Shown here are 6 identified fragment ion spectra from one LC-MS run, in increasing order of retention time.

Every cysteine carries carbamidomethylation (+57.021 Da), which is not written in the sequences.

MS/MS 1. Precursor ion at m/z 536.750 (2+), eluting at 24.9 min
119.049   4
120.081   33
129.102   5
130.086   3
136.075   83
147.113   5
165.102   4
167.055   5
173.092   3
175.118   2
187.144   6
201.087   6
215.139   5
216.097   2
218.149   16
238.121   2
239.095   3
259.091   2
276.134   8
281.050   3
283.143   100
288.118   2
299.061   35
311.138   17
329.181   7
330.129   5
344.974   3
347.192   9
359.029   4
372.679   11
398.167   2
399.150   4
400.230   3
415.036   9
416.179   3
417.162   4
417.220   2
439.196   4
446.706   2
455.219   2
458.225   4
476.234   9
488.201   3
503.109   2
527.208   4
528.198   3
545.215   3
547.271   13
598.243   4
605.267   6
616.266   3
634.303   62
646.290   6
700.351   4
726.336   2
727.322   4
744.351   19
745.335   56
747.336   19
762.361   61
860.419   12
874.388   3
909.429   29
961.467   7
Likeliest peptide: YFQSAEEAK (very high)
Explained intensity: 77%
Protein: tRNA (adenine(37)-N6)-methyltransferase (TRMO, Q9BU70)
Taxon: Homo sapiens
Fragment ions: 120.081 (imm(F)), 129.102 (y1-H2O), 130.086 (y1-NH3), 136.075 (imm(Y)), 147.113 (y1), 173.092 (internal AE-CO), 201.087 (internal AE), 216.097 (internal QS), 218.149 (y2), 259.091 (internal EE), 276.134 (internal FQ), 283.143 (a2), 288.118 (internal SAE), 311.138 (b2), 329.181 (y3-H2O), 330.129 (internal AEE), 347.192 (y3), 372.679 (y7-H2O++), 416.179 (internal QSAE), 417.162 (internal SAEE), 439.196 (b3), 446.706 (y8-NH3++), 455.219 (y8++), 458.225 (y4-H2O), 476.234 (y4), 547.271 (y5), 634.303 (y6), 744.351 (y7-H2O), 745.335 (y7-NH3), 762.361 (y7), 909.429 (y8)

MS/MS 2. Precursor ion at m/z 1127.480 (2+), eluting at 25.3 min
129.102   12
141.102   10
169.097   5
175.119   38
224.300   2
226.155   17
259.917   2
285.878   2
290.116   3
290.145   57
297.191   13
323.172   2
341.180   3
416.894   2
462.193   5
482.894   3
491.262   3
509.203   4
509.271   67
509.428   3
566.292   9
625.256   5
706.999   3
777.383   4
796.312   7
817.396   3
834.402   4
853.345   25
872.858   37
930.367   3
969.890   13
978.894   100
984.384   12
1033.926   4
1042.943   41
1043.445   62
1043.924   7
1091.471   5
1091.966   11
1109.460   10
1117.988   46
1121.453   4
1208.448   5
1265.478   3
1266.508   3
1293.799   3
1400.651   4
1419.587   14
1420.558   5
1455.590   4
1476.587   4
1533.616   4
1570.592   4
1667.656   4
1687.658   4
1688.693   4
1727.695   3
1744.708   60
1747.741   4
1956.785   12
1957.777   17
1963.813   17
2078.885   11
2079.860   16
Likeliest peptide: APKPDGPGGGPGGSHMGGNYGDDR selected as M+1 (high)
Explained intensity: 84%
Protein: RNA-binding protein FUS (FUS, P35637)
Taxon: Homo sapiens
Fragment ions: 141.102 (a2), 169.097 (b2), 175.119 (y1), 226.155 (internal PK), 290.145 (y2), 297.191 (b3), 341.180 (internal KPD), 462.193 (y4), 491.262 (b5-H2O), 509.271 (b5), 566.292 (b6), 625.256 (y5), 777.383 (b9), 796.312 (y7), 834.402 (b10), 853.345 (y8), 872.858 (y19++), 930.367 (y20++), 969.890 (y21-H2O++), 978.894 (y21++), 984.384 (y9), 1033.926 (y22-H2O++), 1042.943 (y22++), 1043.445 (y22++ isotope), 1091.471 (y23++), 1091.966 (y23++ isotope), 1117.988 (parent-H2O++), 1121.453 (y10), 1265.478 (y12), 1400.651 (b16), 1476.587 (y15), 1533.616 (y16), 1727.695 (y19-NH3), 1744.708 (y19), 1956.785 (y21), 1957.777 (y21 isotope), 1963.813 (b22)

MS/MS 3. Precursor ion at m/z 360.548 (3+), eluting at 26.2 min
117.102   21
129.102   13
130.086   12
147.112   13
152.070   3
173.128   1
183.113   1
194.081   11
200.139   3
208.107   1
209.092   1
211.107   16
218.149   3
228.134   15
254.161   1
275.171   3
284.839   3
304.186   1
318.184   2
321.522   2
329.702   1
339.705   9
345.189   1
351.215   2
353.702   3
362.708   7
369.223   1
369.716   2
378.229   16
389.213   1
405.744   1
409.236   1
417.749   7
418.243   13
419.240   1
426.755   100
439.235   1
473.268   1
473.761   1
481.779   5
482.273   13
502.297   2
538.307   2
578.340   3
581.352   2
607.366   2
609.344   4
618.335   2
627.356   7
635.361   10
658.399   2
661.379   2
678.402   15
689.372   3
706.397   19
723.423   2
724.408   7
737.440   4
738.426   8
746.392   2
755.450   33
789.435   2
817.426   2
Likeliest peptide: VQPPRLNGAK (very high)
Explained intensity: 65%
Protein: tRNA (adenine(37)-N6)-methyltransferase (TRMO, Q9BU70)
Taxon: Homo sapiens
Fragment ions: 129.102 (y1-H2O), 130.086 (y1-NH3), 147.112 (y1), 200.139 (a2), 211.107 (b2-NH3), 218.149 (y2), 228.134 (b2), 254.161 (internal PR), 275.171 (y3), 284.839 (y8+++), 329.702 (y6++), 351.215 (internal PPR), 369.716 (y7-NH3++), 378.229 (y7++), 389.213 (y4), 418.243 (y8-NH3++), 426.755 (y8++), 482.273 (y9-NH3++), 502.297 (y5), 538.307 (internal PRLNG), 578.340 (b5), 609.344 (internal PRLNGA), 635.361 (internal PPRLNG), 658.399 (y6), 738.426 (y7-NH3), 755.450 (y7)

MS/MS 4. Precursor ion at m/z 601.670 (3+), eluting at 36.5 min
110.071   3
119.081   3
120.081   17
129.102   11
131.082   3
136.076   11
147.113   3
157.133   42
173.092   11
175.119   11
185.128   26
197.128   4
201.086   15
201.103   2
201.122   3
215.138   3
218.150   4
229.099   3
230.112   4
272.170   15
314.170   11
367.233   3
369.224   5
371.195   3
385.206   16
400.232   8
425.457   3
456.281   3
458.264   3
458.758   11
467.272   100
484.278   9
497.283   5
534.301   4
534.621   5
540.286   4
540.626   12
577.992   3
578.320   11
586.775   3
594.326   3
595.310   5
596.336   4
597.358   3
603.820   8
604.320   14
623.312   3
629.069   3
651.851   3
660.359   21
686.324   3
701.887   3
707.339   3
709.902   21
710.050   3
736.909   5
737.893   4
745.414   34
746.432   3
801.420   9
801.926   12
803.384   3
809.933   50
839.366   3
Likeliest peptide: AIEAVLSADPRSVYRR (high)
Explained intensity: 70%
Protein: tRNA (adenine(37)-N6)-methyltransferase (TRMO, Q9BU70)
Taxon: Homo sapiens
Fragment ions: 136.076 (imm(Y)), 157.133 (a2), 173.092 (internal EA-CO), 175.119 (y1), 185.128 (b2), 201.086 (internal EA), 201.122 (internal LS), 314.170 (b3), 385.206 (b4), 456.281 (a5), 458.264 (y7-H2O++), 458.758 (y7-NH3++), 467.272 (y7++), 484.278 (b5), 595.310 (y10-NH3++), 597.358 (b6), 603.820 (y10++), 651.851 (y11-NH3++), 660.359 (y11++), 709.902 (y12++), 736.909 (y13-NH3++), 745.414 (y13++), 801.420 (y14-NH3++), 801.926 (y14-NH3++ isotope), 809.933 (y14++)

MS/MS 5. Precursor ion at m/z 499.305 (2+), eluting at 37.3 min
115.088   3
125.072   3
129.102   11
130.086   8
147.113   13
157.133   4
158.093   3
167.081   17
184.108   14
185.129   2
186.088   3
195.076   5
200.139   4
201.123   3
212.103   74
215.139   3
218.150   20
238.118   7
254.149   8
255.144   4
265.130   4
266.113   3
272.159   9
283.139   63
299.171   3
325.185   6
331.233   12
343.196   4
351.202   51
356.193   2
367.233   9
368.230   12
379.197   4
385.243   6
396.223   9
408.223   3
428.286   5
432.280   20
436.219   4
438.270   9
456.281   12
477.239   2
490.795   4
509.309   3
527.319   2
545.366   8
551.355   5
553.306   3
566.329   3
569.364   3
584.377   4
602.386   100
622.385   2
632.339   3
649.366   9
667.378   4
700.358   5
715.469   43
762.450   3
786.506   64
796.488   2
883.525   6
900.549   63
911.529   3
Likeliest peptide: PNAIGLTLAK (very high)
Explained intensity: 80%
Protein: tRNA (adenine(37)-N6)-methyltransferase (TRMO, Q9BU70)
Taxon: Homo sapiens
Fragment ions: 129.102 (y1-H2O), 130.086 (y1-NH3), 147.113 (y1), 157.133 (internal AI-CO), 158.093 (internal NA-CO), 184.108 (a2), 185.129 (internal AI), 186.088 (internal NA), 195.076 (b2-NH3), 200.139 (y2-H2O), 201.123 (y2-NH3), 212.103 (b2), 215.139 (internal LT), 218.150 (y2), 254.149 (internal GLT-H2O), 255.144 (a3), 265.130 (b3-H2O), 266.113 (b3-NH3), 272.159 (internal GLT), 283.139 (b3), 299.171 (internal NAI), 331.233 (y3), 356.193 (internal NAIG), 368.230 (a4), 379.197 (b4-NH3), 385.243 (y8-NH3++), 396.223 (b4), 432.280 (y4), 436.219 (b5-NH3), 490.795 (parent-NH3++), 545.366 (y5), 566.329 (b6), 584.377 (y6-H2O), 602.386 (y6), 649.366 (b7-H2O), 667.378 (b7), 715.469 (y7), 762.450 (b8-H2O), 786.506 (y8), 883.525 (y9-NH3), 900.549 (y9)

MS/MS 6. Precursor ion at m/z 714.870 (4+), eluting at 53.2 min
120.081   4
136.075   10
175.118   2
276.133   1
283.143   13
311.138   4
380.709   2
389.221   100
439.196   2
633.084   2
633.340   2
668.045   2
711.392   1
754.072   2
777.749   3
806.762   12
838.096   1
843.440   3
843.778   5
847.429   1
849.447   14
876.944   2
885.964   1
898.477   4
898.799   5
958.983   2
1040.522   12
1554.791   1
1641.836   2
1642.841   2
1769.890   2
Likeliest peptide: YFQSAEEAKRAIEAVLSADPRSVYR (high)
Explained intensity: 86%
Protein: tRNA (adenine(37)-N6)-methyltransferase (TRMO, Q9BU70)
Taxon: Homo sapiens
Fragment ions: 120.081 (imm(F)), 136.075 (imm(Y)), 175.118 (y1), 276.133 (internal FQ), 283.143 (a2), 311.138 (b2), 380.709 (y6-NH3++), 389.221 (y6++), 439.196 (b3), 668.045 (y18+++), 754.072 (y20+++), 777.749 (y21+++), 806.762 (y22+++), 847.429 (b15++), 849.447 (y23+++), 898.477 (y24+++), 1040.522 (b19++)

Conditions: This one is from Homo sapiens. Peptides were produced with trypsin as the protease. Fragmentation | HCD.